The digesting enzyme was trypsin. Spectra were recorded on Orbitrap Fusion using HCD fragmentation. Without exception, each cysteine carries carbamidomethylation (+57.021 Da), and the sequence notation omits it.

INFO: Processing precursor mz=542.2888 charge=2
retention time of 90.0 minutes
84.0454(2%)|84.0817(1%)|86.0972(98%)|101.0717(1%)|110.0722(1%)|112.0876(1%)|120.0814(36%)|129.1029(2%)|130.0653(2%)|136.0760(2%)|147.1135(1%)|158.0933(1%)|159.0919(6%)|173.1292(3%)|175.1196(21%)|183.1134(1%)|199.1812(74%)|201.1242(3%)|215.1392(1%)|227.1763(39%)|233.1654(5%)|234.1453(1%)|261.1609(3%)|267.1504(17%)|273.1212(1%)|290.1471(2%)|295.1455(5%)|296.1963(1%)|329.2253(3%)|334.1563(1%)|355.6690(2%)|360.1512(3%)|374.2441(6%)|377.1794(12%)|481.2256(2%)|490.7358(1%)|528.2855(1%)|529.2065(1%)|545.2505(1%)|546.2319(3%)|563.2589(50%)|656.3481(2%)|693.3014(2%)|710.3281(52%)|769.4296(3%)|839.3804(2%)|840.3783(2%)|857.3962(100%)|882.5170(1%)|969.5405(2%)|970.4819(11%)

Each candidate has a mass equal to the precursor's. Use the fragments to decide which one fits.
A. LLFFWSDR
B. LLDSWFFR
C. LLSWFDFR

Choice A, LLFFWSDR. The matched b and y ions number 10 for A, 4 for B and 4 for C.

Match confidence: 0.99
What each peak is:
ion	m/z
imm. L/I	86.0972
imm. R-17	112.0876
imm. F	120.0814
y1-17	158.0933
imm. W	159.0919
y1	175.1196
a2	199.1812
b2	227.1763
int(LF-28)	233.1654
int(LF)	261.1609
int(FF-28)	267.1504
y2-17	273.1212
y2	290.1471
int(FF)	295.1455
int(FW)	334.1563
y5^2	355.6690
y3-17	360.1512
b3	374.2441
y3	377.1794
int(FFW)	481.2256
y4-18	545.2505
y4-17	546.2319
y4	563.2589
y5-17	693.3014
y5	710.3281
y6-18	839.3804
y6-17	840.3783
y6	857.3962
y7	970.4819